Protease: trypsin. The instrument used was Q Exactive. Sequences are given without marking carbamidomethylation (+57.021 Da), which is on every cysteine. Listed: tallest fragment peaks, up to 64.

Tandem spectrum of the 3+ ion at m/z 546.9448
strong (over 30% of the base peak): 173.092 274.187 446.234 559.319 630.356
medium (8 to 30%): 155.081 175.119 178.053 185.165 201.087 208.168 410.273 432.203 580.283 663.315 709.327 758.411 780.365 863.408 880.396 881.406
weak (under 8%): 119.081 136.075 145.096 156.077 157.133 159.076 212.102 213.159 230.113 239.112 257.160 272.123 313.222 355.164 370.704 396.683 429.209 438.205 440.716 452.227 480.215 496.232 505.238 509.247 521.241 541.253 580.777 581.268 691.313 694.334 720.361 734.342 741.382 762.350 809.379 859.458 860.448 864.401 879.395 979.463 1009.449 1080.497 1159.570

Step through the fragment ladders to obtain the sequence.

The precursor's neutral mass is 1637.813 Da, given m/z 546.9448 and charge 3+.

For the y series, read from the C-terminus and start from water plus a proton (19.018):
y1 175.119: +156.101 = R
y2 274.187: +99.068 = V
y4 446.234: +172.047 = possibly D + G (order not shown)
y5 559.319: +113.085 = L/I
y6 630.356: +71.037 = A
y7 758.411: +128.055 = Q
y8 859.458: +101.047 = T
How far from the last y ion to MH+? 779.36 = unidentified residues

b-ion ladder, read starting at the N-terminus, from a single proton (1.007):
b2 201.087: +200.080 = possibly A + E (order not shown)
b3 272.123: +71.036 = A
b5 480.215: +208.092 = possibly A + H (order not shown)
b6 581.268: +101.053 = T
b7 709.327: +128.059 = Q
b8 780.365: +71.038 = A
b9 881.406: +101.041 = T
b11 1080.497: +199.091 = possibly A + Q (order not shown)

These steps get as far as <200.080>A<208.092>TQATQAL<172.047>VR, leaving the gaps open. Each L may be isoleucine.

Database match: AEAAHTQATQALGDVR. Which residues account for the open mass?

The gap of 200.080 is AE, calculated 200.080.
The gap of 208.092 is AH, calculated 208.096.
The gap of 172.047 is GD, calculated 172.048.
Its calculated mass is 1637.812 Da, and the precursor gives 1637.813.

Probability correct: 0.99
Peak labels:
m/z 173.09: a2
m/z 175.12: y1
m/z 201.09: b2
m/z 212.10: TQ-H2O internal
m/z 230.11: TQ internal
m/z 239.11: HT internal
m/z 257.16: y2-NH3
m/z 272.12: b3
m/z 274.19: y2
m/z 355.16: b7^2
m/z 370.70: y7-H2O^2
m/z 429.21: y4-NH3
m/z 432.20: b9-H2O^2
m/z 446.23: y4
m/z 452.23: a5
m/z 480.22: b5
m/z 496.23: b10-H2O^2
m/z 505.24: b10^2
m/z 559.32: y5
m/z 581.27: b6
m/z 630.36: y6
m/z 691.31: b7-H2O
m/z 709.33: b7
m/z 741.38: y7-NH3
m/z 758.41: y7
m/z 762.35: b8-H2O
m/z 780.37: b8
m/z 859.46: y8
m/z 863.41: b9-H2O
m/z 881.41: b9
m/z 1080.50: b11